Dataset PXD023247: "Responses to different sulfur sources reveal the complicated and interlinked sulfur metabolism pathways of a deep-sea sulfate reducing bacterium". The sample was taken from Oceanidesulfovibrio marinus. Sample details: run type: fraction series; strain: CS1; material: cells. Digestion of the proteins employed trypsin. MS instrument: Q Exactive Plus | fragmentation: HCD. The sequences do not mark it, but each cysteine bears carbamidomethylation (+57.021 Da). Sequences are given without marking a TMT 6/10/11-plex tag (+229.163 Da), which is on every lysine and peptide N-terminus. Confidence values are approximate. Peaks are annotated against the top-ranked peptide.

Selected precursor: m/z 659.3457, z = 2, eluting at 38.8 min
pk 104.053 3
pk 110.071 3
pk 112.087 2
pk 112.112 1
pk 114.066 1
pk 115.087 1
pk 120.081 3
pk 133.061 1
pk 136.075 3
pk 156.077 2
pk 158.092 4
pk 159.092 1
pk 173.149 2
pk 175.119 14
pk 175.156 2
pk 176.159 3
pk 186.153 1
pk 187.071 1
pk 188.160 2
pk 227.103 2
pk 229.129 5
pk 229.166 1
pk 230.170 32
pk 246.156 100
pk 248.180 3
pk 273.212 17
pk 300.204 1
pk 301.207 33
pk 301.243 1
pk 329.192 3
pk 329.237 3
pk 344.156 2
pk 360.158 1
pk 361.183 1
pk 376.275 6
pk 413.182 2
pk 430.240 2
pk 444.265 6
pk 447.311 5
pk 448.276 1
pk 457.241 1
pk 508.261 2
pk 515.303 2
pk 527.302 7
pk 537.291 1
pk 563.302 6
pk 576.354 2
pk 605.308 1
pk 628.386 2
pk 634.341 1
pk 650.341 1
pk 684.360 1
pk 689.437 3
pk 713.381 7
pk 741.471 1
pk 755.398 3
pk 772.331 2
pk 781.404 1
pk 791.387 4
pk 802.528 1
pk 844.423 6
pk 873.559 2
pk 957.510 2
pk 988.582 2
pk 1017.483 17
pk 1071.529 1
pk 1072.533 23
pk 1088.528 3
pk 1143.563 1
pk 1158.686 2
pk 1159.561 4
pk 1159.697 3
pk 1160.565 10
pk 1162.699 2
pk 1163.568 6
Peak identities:
246.156,y2
301.207,b1
230.170,tag ion
1072.533,b7
1017.483,y8
273.212,a1
175.119,y1
527.302,b3
713.381,b4
844.423,b5
229.129,y2-NH3
158.092,y1-NH3
791.387,y6
104.053,imm M
772.331,PEWMLD internal
413.182,PEW internal
227.103,PE internal
957.510,b6
344.156,y3-NH3
112.087,imm R-NH3
1143.563,b8
650.341,prec-H2O++
361.183,y3
159.092,imm W
457.241,y4-NH3
360.158,MLD internal
187.071,DA internal
605.308,y5
Peptide: APEWMLDAR
Estimated probability: 0.99
Alternative assignments: none found
Monoisotopic mass: 1316.6750 Da
Cleavages seen: 7 of 8